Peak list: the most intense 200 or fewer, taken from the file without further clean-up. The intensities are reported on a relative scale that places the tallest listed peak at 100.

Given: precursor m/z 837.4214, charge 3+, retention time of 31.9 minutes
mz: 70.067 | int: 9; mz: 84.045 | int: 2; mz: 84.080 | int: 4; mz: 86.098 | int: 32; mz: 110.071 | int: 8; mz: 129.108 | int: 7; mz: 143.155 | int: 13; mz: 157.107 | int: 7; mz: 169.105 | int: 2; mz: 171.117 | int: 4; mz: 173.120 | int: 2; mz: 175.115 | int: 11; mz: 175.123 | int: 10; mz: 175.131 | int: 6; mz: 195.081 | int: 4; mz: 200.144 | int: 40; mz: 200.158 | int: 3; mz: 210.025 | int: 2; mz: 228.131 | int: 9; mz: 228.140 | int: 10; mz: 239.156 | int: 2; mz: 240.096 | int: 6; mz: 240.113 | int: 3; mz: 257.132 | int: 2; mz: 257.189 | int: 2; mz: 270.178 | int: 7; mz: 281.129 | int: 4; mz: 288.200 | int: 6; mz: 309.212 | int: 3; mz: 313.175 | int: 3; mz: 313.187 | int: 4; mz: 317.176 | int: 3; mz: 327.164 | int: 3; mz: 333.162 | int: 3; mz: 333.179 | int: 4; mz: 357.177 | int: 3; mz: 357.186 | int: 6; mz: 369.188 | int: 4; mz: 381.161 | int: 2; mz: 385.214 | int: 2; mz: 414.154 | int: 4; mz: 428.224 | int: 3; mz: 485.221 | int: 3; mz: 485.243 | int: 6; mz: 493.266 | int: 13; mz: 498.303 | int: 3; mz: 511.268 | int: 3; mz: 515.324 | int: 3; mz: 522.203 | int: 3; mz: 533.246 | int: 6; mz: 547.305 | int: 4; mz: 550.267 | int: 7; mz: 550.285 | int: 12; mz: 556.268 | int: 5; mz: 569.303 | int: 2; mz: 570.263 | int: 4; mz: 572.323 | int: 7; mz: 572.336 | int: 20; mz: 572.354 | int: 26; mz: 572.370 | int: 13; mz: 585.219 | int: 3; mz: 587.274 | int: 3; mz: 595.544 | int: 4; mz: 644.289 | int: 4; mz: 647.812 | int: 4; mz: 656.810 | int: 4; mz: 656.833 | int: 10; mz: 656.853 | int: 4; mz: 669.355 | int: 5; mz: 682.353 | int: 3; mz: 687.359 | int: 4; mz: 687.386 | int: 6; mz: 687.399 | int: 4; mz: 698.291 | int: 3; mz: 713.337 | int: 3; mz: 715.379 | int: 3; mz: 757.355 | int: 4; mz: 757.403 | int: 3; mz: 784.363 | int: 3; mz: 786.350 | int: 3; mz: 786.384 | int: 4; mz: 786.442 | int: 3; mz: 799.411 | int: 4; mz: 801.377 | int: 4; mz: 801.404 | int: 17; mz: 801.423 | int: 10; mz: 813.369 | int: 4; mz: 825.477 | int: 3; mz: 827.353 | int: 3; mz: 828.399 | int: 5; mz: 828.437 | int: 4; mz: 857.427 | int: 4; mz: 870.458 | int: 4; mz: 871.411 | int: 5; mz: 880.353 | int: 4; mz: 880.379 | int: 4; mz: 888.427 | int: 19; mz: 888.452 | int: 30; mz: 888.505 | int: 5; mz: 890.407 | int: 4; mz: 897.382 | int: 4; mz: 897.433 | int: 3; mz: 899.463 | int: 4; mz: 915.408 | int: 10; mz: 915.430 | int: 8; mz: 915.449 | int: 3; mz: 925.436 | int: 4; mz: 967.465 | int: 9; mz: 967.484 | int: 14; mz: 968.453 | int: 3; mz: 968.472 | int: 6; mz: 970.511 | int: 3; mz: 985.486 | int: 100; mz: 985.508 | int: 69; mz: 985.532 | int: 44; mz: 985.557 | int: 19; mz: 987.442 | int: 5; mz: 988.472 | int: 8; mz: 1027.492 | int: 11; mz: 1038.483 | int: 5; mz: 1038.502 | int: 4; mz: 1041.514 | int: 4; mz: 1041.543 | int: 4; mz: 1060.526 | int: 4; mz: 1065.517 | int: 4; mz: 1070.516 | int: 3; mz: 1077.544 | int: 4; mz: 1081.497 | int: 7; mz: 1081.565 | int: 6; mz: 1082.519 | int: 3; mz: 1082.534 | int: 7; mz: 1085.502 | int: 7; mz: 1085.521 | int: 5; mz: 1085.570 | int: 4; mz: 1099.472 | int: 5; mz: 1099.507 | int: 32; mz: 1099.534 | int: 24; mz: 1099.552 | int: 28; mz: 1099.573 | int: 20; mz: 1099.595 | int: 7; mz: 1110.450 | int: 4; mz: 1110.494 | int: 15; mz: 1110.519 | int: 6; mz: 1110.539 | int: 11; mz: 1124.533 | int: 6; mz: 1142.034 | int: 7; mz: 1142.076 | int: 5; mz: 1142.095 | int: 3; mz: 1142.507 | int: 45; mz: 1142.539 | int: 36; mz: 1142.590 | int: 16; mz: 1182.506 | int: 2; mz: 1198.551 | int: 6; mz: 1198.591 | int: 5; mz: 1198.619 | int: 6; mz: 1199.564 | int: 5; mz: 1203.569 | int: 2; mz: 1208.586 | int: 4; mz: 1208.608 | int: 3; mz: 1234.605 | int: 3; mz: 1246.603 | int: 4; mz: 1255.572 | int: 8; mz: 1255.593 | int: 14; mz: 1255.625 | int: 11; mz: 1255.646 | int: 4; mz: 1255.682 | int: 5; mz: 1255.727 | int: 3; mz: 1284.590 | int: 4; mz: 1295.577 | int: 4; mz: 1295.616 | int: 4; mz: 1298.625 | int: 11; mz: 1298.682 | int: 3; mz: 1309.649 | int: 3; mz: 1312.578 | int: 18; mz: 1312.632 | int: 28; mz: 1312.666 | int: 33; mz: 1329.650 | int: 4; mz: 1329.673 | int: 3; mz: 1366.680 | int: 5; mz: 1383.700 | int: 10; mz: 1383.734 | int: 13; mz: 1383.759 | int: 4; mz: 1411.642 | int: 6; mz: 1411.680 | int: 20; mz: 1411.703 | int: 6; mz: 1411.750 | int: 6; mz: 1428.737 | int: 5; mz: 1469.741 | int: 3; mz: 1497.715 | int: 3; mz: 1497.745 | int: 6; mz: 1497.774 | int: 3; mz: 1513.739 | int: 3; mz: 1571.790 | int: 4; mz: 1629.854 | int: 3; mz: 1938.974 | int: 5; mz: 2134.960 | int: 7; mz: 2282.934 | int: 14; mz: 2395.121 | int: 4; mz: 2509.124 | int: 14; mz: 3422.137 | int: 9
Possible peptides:
* NIEQAIRDSDLGVNPSNDGNIIR (99%)
Chemical formula: C103H172N34O39
Calculated mass: 2509.2521 Da
Mass error: -3.9 ppm
Share of listed intensity explained: 28%
Bond coverage: 17 of 22
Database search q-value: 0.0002
Protein: Ribosome-recycling factor (frr, A0A927BMZ7)
Neutral mass: 2509.242 Da
Peak assignments: 70.067: P immonium | 84.045: E-18 immonium | 86.098: L/I immonium | 157.107: y1-18 | 228.131: b2 | 288.200: y2 | 313.187: int. QAI | 357.177: b3 | 485.243: b4 | 493.266: y9^2+ | 498.303: y4-17 | 515.324: y4 | 550.285: y10^2+ | 556.268: b5 | 572.354: y5 | 647.812: b12-18^2+ | 656.833: b12^2+ | 669.355: b6 | 687.386: y6 | 799.411: y22^3+ | 801.423: y7 | 870.458: y8-18 | 871.411: y8-17 | 888.452: y8 | 967.484: y9-18 | 985.508: y9 | 1077.544: y20^2+ | 1082.534: y10-17 | 1099.552: y10 | 1124.533: b10-18 | 1142.076: y21^2+ | 1142.539: b10 | 1198.619: y11 | 1255.625: b11 | 1255.646: y12 | 1295.616: b12-17 | 1312.666: b12 | 1383.734: a13 | 1411.703: b13

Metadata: Organism: Streptomyces globisporus. Proteolytic enzyme: trypsin. Which instrument? TripleTOF 5600.